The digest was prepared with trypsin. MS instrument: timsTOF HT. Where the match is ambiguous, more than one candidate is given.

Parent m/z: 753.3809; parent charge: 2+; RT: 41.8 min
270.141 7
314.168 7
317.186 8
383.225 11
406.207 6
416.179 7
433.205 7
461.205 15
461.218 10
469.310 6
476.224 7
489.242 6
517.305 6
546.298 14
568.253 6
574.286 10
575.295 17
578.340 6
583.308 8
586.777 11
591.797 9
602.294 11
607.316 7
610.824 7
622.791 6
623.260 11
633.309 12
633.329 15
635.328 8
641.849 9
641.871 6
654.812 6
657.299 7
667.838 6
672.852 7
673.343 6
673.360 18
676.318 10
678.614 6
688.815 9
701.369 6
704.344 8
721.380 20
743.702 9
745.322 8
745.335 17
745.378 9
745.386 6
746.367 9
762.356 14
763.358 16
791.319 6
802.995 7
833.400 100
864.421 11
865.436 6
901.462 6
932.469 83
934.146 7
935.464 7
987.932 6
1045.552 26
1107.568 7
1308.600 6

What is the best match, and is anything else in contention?
1. VVDM[+15.9949]IVAESLEER 0.99

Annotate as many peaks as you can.
833.400 → y7
932.469 → y8
1045.552 → y9
721.380 → precursor-CH4SO^2+
673.360 → b6
745.335 → y6-NH3
633.329 → y5
461.205 → b4
762.356 → y6
546.298 → a5
574.286 → b5
433.205 → y3
416.179 → y3-NH3
314.168 → b3